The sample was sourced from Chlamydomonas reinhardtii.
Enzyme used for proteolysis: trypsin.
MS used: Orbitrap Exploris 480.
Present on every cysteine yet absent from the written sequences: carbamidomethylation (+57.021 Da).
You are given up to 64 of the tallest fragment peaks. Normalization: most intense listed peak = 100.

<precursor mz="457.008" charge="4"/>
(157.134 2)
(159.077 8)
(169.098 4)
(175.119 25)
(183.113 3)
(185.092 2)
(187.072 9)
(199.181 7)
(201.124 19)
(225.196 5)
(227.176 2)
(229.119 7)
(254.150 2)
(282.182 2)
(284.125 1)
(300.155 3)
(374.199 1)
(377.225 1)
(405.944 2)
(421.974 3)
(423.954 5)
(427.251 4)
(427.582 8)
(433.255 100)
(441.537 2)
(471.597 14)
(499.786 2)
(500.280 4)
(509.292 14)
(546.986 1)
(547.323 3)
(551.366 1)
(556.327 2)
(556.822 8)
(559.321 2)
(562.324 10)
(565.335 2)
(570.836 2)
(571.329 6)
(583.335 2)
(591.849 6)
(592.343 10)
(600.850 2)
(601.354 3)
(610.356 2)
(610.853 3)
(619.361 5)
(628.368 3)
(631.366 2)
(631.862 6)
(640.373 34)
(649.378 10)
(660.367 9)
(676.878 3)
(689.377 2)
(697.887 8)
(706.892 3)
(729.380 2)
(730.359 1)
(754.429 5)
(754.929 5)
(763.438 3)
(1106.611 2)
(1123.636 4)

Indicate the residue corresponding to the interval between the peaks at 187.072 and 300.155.
With a residue mass of 113.084, leucine or isoleucine (L/I) matches the gap of 113.083.

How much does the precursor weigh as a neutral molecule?
1824.003 Da, which is the difference m/z − 1.00728 multiplied by 4.

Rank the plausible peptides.
ADILDPALLRPGRFDR (99%)

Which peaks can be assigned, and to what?
175.119: y1+ | 374.199: y6++ | 565.335: y9++ | 377.225: y9+++ | 600.850: y10++ | 649.378: y11++ | 433.255: y11+++ | 706.892: y12++ | 471.597: y12+++ | 763.438: y13++ | 509.292: y13+++ | 546.986: y14+++ | 187.072: b2+ | 300.155: b3+ | 729.380: y6-H2O+ | 730.359: y6-NH3+ | 499.786: y8-H2O++ | 500.280: y8-NH3++ | 556.327: y9-H2O++ | 556.822: y9-NH3++ | 591.849: y10-H2O++ | 592.343: y10-NH3++ | 640.373: y11-H2O++ | 697.887: y12-H2O++ | 754.429: y13-H2O++ | 159.077: a2+ | 169.098: PA internal | 199.181: IL-CO internal | 201.124: DI-CO internal | 227.176: IL internal | 229.119: DI internal | 282.182: PAL internal | 284.125: DPA internal | 551.366: PALLR internal | 601.354: y10++ M+1 | 754.929: y13-H2O++ M+1

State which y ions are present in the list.
y1, y6, y9, y10, y11, y12, y13 and y14.

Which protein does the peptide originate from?
AAA+ ATPase domain-containing protein (CHLRE_17g720050v5, A8J6C7), residues 364 to 379.